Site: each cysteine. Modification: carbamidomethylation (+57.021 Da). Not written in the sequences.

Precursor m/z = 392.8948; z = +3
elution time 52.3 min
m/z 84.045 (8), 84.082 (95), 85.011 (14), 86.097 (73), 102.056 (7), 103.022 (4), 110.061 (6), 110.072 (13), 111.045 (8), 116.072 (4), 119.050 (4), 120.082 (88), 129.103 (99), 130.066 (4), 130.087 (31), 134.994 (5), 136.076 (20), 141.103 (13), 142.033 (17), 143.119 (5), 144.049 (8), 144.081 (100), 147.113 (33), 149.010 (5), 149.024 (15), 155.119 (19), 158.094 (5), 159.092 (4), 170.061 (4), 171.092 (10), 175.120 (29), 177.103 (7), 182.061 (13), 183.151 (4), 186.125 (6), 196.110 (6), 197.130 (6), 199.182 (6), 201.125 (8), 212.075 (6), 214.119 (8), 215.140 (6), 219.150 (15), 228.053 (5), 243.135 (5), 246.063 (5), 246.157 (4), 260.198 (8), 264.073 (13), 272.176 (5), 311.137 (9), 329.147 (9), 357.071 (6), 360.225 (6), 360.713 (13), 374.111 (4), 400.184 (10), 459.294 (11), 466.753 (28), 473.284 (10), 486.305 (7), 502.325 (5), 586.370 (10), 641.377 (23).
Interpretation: (+27.99)-GKDAFKELLK (60%) / GK(+27.99)DAFKELLK (5%) / other (35%)
Interpreted peaks under the best match:
- Imm-E-H2O, 84.05
- Imm-K-NH3, 84.08
- Imm-L/I, 86.10
- Imm-E, 102.06
- Imm-F, 120.08
- y(1)-H2O, 129.10
- y(1)-NH3, 130.09
- y(1), 147.11
- a(2), 186.13
- b(2)-H2O, 196.11
- b(2), 214.12
- y(2), 260.20
- b(3)-H2O, 311.14
- b(3), 329.15
- b(4), 400.18
- y(4), 502.33

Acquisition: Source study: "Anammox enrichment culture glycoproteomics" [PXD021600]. Species listed for the study: Candidatus Kuenenia stuttgartensis and Candidatus Brocadia sapporoensis. The sample: material: enrichment culture biomass. Protease used: trypsin. Fragmentation was carried out by HCD, with Q Exactive as the instrument.